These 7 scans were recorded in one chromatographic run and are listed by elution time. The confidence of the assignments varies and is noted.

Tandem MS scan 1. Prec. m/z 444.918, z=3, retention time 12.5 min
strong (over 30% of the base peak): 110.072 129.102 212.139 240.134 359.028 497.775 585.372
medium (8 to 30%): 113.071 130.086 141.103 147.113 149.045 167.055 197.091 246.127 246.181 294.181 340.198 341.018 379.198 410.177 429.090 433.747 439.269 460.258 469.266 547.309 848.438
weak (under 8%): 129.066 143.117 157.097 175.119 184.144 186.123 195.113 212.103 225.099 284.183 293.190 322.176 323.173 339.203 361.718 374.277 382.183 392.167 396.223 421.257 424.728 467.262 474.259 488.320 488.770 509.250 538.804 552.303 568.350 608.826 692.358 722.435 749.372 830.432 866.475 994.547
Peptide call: (+26)-VNVGAGSHPNKVK (probable)
Peak labels: 110.072: imm H | 129.066: internal-GA | 129.102: y1-H2O | 130.086: y1-NH3 | 147.113: y1 | 157.097: internal-VG | 212.103: internal-PN | 212.139: a2 | 225.099: internal-SH | 240.134: b2 | 246.181: y2 | 293.190: y5^2 | 322.176: b3-NH3 | 339.203: b3 | 340.198: internal-PNK | 361.718: y6^2 | 374.277: y3 | 379.198: b4-NH3 | 396.223: b4 | 433.747: y8^2 | 439.269: a5 | 460.258: y9-H2O^2 | 467.262: b5 | 469.266: y9^2 | 488.320: y4 | 488.770: y10-H2O^2 | 497.775: y10^2 | 547.309: y11^2 | 568.350: y5-NH3 | 585.372: y5 | 722.435: y6 | 866.475: y8 | 994.547: y10

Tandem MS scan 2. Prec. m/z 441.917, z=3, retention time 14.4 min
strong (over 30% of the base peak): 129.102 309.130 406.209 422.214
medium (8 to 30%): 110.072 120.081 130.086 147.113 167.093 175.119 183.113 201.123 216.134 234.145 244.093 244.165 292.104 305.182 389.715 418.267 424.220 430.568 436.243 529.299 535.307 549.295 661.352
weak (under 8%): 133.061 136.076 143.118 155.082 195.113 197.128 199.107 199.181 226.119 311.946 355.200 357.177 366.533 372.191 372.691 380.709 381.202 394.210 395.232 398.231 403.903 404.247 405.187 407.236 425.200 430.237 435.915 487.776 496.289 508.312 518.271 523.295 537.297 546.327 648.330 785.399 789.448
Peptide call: NH(cam)IIKDQLASK (uncertain) / (cam)-NHIIKDQLASK (outside chance)
Localization is not certain.
Peak labels (first sequence): 110.072: imm H | 129.102: y1-H2O | 130.086: y1-NH3 | 147.113: y1 | 201.123: y4-NH3^2 | 216.134: y2-H2O | 234.145: y2 | 244.093: internal-DQ | 292.104: b2-NH3 | 305.182: y3 | 309.130: b2 | 357.177: internal-DQL | 372.191: internal-KDQ | 380.709: b6-H2O^2 | 381.202: b6-NH3^2 | 389.715: b6^2 | 395.232: y7^2 | 403.903: y10^3 | 405.187: b3-NH3 | 418.267: y4 | 422.214: b3 | 435.915: prec-H2O^3 | 436.243: prec-NH3^3 | 508.312: y9^2 | 518.271: b4-NH3 | 529.299: y5-NH3 | 537.297: b9-NH3^2 | 546.327: y5 | 661.352: y6 | 789.448: y7

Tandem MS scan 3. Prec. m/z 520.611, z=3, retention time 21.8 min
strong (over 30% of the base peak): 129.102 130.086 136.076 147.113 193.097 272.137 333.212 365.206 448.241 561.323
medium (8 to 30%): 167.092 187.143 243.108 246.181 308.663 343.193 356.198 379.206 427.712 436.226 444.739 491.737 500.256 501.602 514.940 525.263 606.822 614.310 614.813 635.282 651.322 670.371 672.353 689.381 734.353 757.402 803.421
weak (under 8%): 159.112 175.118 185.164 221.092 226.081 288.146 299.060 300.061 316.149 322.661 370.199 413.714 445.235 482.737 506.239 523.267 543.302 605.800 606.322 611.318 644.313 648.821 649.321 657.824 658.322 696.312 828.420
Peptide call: GYKH(cam)TLNQIDSVK (favoured)
Peak labels: 129.102: y1-H2O | 130.086: y1-NH3 | 136.076: imm Y | 147.113: y1 | 193.097: a2 | 221.092: b2 | 243.108: internal-NQ | 246.181: y2 | 272.137: b4^2 | 316.149: internal-IDS | 322.661: b5^2 | 333.212: y3 | 370.199: b6-H2O^2 | 379.206: b6^2 | 427.712: b7-NH3^2 | 436.226: b7^2 | 448.241: y4 | 491.737: b8-NH3^2 | 500.256: b8^2 | 501.602: y12^3 | 514.940: prec-NH3^3 | 525.263: b4-H2O | 561.323: y5 | 605.800: b10-NH3^2 | 606.322: y10^2 | 614.310: b10^2 | 614.813: b10^2 isotope | 644.313: b5 | 648.821: b11-H2O^2 | 649.321: b11-NH3^2 | 657.824: b11^2 | 658.322: b11^2 isotope | 670.371: y11^2 | 672.353: y6-NH3 | 689.381: y6 | 757.402: b6 | 803.421: y7

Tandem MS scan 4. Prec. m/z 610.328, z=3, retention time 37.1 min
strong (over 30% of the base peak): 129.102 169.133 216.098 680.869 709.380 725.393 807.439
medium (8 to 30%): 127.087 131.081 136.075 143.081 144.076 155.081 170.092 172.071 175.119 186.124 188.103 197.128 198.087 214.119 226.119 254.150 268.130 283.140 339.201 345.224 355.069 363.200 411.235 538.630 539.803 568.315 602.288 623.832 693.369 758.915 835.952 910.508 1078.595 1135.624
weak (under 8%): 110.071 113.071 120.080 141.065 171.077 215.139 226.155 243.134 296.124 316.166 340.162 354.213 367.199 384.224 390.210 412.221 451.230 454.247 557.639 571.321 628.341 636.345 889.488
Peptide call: (cam)-TGPVGPQGPAGKPGPEGLR (favoured)
Peak labels: 127.087: internal-GP-CO | 131.081: a1 | 155.081: internal-GP | 169.133: internal-PV-CO | 175.119: y1 | 186.124: internal-GK | 188.103: a2 | 197.128: internal-PV | 198.087: b2-H2O | 216.098: b2 | 226.119: internal-PQ | 226.155: internal-KP | 254.150: internal-GPV | 283.140: internal-GPQ | 340.162: internal-GPQG | 345.224: y3 | 354.213: internal-PAGK | 363.200: y7^2 | 384.224: a4 | 412.221: b4 | 451.230: b5-H2O | 538.630: y17^3 | 539.803: y11^2 | 557.639: y18^3 | 568.315: y12^2 | 571.321: y5 | 623.832: y13-NH3^2 | 628.341: y6 | 680.869: y14^2 | 709.380: y15^2 | 725.393: y7 | 758.915: y16^2 | 807.439: y17^2 | 835.952: y18^2 | 910.508: y9 | 1078.595: y11 | 1135.624: y12

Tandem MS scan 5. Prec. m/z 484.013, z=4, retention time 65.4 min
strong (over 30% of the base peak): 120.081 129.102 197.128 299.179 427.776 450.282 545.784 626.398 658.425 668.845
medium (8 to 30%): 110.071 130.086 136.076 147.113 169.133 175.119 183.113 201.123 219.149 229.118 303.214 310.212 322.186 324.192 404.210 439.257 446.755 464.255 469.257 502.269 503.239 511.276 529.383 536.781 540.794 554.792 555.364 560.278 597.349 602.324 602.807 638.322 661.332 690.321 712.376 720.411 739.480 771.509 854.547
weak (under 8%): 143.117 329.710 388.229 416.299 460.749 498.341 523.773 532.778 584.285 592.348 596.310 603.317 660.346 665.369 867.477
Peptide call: VRDIEH(cam)LTSLDFFRK (uncertain) / (cam)-VRDIEHLTSLDFFRK (outside chance)
Localization is not certain.
Peak labels (first sequence): 110.071: imm H | 120.081: b2-NH3^2 | 129.102: y1-H2O | 130.086: y1-NH3 | 147.113: y1 | 183.113: internal-SL-H2O | 201.123: internal-SL | 229.118: internal-DI | 299.179: y4^2 | 303.214: y2 | 404.210: b6^2 | 450.282: y3 | 460.749: b7^2 | 502.269: b8-H2O^2 | 511.276: b8^2 | 545.784: b9-H2O^2 | 554.792: b9^2 | 596.310: b14^3 | 597.349: y4 | 602.324: b10-H2O^2 | 668.845: b11^2 | 712.376: y5

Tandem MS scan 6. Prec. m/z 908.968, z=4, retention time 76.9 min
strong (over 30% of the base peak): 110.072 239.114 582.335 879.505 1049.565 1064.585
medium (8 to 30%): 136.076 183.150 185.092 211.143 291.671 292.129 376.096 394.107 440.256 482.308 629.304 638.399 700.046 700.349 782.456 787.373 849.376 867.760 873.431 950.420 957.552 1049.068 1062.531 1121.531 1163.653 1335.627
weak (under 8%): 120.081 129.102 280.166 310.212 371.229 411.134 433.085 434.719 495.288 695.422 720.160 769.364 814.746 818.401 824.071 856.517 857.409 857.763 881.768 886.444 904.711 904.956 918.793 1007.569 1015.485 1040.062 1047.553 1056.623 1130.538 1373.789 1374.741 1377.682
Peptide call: HTFSGVASVESSSGEAFH(cam)VGKTPIVGQPSIPGGPVR (outside chance) / HTFSGVASVESSSGEAFHVGK(cam)TPIVGQPSIPGGPVR (outside chance)
Localization is not certain.
Peak labels (first sequence): 110.072: imm H | 120.081: imm F | 183.150: internal-PI-CO | 185.092: internal-PS | 211.143: internal-PI | 239.114: b2 | 291.671: y6^2 | 292.129: internal-FSG | 310.212: internal-PIV | 434.719: b9-H2O^2 | 440.256: y9^2 | 582.335: y6 | 629.304: b6 | 695.422: y7 | 769.364: b8-H2O | 782.456: y8 | 787.373: b8 | 824.071: b24^3 | 879.505: y9 | 886.444: b9 | 904.711: prec-NH3^4 | 904.956: prec-NH3^4 isotope | 918.793: b27^3 | 1007.569: y10 | 1015.485: b10 | 1047.553: y11-NH3 | 1064.585: y11 | 1121.531: b22-H2O^2 | 1130.538: b22^2 | 1163.653: y12 | 1373.789: y14 | 1377.682: b27^2

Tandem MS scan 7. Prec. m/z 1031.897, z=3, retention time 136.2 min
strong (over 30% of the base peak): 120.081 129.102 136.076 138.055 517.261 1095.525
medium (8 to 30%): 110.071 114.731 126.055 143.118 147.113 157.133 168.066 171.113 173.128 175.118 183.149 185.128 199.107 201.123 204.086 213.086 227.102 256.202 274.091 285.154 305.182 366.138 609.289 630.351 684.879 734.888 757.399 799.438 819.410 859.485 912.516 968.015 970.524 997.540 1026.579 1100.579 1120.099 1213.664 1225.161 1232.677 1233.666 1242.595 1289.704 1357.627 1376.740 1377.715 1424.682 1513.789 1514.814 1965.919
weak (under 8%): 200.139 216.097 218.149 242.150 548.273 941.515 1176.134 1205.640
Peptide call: (cam)-AIISNKDILATNGVIHYIDELLIPDSAK (outside chance) / AIISNK(cam)DILATNGVIHYIDELLIPDSAK (outside chance)
Localization is not certain.
Peak labels (first sequence): 110.071: imm H | 129.102: y1-H2O | 136.076: imm Y | 147.113: y1 | 200.139: y2-H2O | 201.123: y2-NH3 | 218.149: y2 | 242.150: b2 | 305.182: y3 | 517.261: y5 | 630.351: y6 | 684.879: b13^2 | 757.399: y13^2 | 799.438: b7 | 859.485: b16^2 | 912.516: b8 | 1100.579: y10 | 1176.134: b21^2 | 1205.640: y22^2 | 1213.664: y11 | 1232.677: b22^2 | 1376.740: y12 | 1513.789: y13

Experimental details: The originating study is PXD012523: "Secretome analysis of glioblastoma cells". Species: Homo sapiens. The study asks which proteins glioblastoma cells secrete under hypoxia in a PERK-dependent way. Conditioned serum-free media from LN308 cells were collected after 72 h under hypoxia or normoxia, with or without the PERK inhibitor GSK2606414, and analysed by label-free shotgun proteomics. Recorded for this sample: strain: LN308 glioblastoma cell line; material: conditioned medium (secretome); medium: serum-free DMEM; extract: ethanol-precipitated proteins, tryptic digest. The peptides come from proteins digested with trypsin. Tandem mass spectra were obtained on Q Exactive by means of HCD fragmentation.